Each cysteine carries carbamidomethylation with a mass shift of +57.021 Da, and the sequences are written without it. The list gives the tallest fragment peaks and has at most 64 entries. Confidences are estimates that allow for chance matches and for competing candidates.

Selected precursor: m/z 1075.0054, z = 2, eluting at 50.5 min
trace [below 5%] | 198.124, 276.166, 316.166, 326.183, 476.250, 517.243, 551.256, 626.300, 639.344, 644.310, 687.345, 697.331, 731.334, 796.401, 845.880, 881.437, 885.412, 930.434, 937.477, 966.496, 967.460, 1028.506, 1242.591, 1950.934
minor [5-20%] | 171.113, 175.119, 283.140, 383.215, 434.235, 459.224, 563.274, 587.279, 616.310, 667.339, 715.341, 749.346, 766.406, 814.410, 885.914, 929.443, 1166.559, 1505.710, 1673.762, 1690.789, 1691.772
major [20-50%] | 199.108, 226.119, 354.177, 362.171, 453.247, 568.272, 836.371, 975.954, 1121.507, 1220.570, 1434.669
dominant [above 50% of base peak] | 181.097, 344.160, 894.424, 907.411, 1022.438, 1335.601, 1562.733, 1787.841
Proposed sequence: PTYPQGAVDVVDASGEESATR (high, 99%)
Modifications: none
Chemical formula: C90H141N25O36
Calculated mass: 2147.9971 Da
Error: -0.4 ppm
Bond coverage: 17 of 20
From protein: Ribonuclease D (MXAN_5981, Q1CZQ7)
Precursor neutral mass: 2147.996 Da
Order not shown by the fragments: P1-T2, G15-E16, S18-A19
Fragment assignments: 894.424 (y18^2), 1787.841 (y18), 1335.601 (y13), 181.097 (b2-H2O), 907.411 (y9), 1562.733 (y16), 344.160 (b3-H2O), 1022.438 (y10), 1121.507 (y11), 1434.669 (y14), 1220.570 (y12), 226.119 (internal-PQ), 354.177 (internal-PQGA), 199.108 (b2), 975.954 (y19^2), 568.272 (internal-PQGAVD), 453.247 (internal-PQGAV), 362.171 (b3), 836.371 (y8), 749.346 (y7), 283.140 (internal-PQG), 1505.710 (y15), 434.235 (y4), 175.119 (y1), 563.274 (y5), 587.279 (b5), 814.410 (b8), 715.341 (b7), 929.443 (b9), 171.113 (a2), 1690.789 (y17), 616.310 (a6), 885.914 (y18-NH3^2), 459.224 (b4), 1673.762 (y17-NH3), 644.310 (b6), 687.345 (a7), 1242.591 (b12), 731.334 (y7-H2O), 697.331 (b7-H2O), 885.412 (y18-H2O^2), 796.401 (b8-H2O), 198.124 (internal-PQ-CO), 626.300 (b6-H2O), 1028.506 (b10), 276.166 (y2)

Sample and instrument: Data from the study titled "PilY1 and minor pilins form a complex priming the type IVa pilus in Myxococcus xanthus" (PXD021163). Derived from Myxococcus xanthus DK 1622. The sample: strain: DK1622 derivative. Protein digestion was performed with trypsin. Instrument: Q Exactive.